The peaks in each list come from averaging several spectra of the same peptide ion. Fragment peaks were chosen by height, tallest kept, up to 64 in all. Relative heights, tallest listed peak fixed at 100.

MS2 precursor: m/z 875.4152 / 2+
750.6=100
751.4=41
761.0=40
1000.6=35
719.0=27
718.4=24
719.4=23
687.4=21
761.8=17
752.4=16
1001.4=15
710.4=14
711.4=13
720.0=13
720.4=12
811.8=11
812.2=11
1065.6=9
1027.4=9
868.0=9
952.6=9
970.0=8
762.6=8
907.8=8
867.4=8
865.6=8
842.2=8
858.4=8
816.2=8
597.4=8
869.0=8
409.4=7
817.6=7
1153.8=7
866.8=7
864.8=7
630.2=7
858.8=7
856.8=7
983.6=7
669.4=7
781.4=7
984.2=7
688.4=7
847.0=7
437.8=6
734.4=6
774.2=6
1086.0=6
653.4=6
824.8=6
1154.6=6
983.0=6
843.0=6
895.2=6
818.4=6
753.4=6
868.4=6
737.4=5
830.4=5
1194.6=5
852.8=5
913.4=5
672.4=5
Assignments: 409.4 -> y3; 597.4 -> b5; 653.4 -> y5; 719.0 -> y12 2+; 750.6 -> y6; 751.4 -> y6 iso1; 781.4 -> b7-NH3; 865.6 -> y7; 952.6 -> y8; 983.6 -> b9-NH3; 1000.6 -> b9; 1001.4 -> b9 iso1; 1194.6 -> b11
Suggested sequence: LAEPWSNSDPPFSFR [0.99]
Calculated mass: 1748.8158 Da
Share of listed intensity explained: 36%
Order not fixed by the main ion series: L1-E3, P4-W5, S6-N7, S13-R15

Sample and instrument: Organism: Danio rerio. Fragmentation was done with CID. The fragment scans are low resolution (about ±0.5 m/z).